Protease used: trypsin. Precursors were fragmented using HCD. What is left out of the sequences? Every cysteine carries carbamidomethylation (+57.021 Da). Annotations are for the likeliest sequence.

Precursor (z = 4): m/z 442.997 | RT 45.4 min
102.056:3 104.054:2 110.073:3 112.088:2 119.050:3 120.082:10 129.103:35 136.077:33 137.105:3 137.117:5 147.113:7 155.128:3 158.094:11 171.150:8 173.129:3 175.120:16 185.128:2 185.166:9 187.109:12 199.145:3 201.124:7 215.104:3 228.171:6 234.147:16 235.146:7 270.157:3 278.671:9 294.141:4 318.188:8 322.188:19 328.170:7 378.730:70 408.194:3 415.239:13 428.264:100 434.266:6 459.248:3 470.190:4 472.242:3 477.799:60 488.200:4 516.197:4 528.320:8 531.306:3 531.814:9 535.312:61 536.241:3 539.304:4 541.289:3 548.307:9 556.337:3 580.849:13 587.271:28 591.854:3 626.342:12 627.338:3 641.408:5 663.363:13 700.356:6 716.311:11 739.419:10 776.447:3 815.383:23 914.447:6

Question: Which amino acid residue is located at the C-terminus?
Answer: That is arginine (R).

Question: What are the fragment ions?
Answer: y1 175.120, y4 556.337, y4^2+ 278.671, y5^2+ 322.188, y6^2+ 378.730, y7^2+ 428.264, y8^2+ 477.799, y9^2+ 535.312, y10^2+ 591.854, b2 228.171, b4 472.242, b5 587.271, b5^2+ 294.141, b6 700.356, b7 815.383, b7^2+ 408.194, b8 914.447, y1-NH3 158.094, y4-NH3 539.304, y4-NH3^2+ 270.157, y5-NH3 626.342, y6-NH3 739.419, internal VV-CO 171.150, internal LS-CO 173.129, internal DV-CO 187.109, internal VV 199.145, internal LS 201.124, internal DV 215.104, internal KEDD 488.200, imm E 102.056, imm R-NH3 112.088

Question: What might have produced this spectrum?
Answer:
  VKEDDLDVVLSPQRR (0.99)

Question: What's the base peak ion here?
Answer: m/z 428.264 corresponds to y7^2+, i.e. the last 7 residues (VLSPQRR), charge 2+.

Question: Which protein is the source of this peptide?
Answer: Eukaryotic translation initiation factor 4E transporter (EIF4ENIF1, Q9NRA8), residues 105 to 119.

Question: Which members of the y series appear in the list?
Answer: y1, y4, y5, y6, y7, y8, y9 and y10.